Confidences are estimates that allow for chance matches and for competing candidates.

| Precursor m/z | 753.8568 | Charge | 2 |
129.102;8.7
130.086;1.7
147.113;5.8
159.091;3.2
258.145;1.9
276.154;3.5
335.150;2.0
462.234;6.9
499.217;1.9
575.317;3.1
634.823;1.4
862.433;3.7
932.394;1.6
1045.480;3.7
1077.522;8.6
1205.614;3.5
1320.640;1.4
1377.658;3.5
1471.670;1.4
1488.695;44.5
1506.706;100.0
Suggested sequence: EGDKSQSAEIWEK [99%]
Modified residues: none
Chemical formula: C64H99N17O25
Mass error: -0.5 ppm
Explained intensity: 77%
Bonds covered: 9 of 12
From protein: Arginine/serine-rich coiled-coil protein 2 (RSRC2, Q7L4I2)
Protein positions: 344-356
Species: Homo sapiens
Residues the ladder does not order: S5-Q6, S7-E9
Matched peaks: 147.113 y1 +K, 276.154 y2 +E, 462.234 y3 +W, 575.317 y4 +I, 862.433 y7 +SAE, 1077.522 y9 +SQ, 1205.614 y10 +K, 1320.640 y11 +D, 1377.658 y12 +G, 932.394 b9, 1045.480 b10 +I, 129.102 y1-H2O, 130.086 y1-NH3, 258.145 y2-H2O, 499.217 b5-H2O, 1506.706 precursor, 159.091 W immonium

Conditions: Sample species: Homo sapiens. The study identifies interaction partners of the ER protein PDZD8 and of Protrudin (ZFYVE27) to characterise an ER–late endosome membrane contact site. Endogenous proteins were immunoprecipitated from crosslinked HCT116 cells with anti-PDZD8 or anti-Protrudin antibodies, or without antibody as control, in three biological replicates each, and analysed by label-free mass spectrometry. Proteins were digested with trypsin. MS/MS acquired on Q Exactive Plus. Where isotope peaks gave a fragment's charge, it was converted to its singly charged m/z.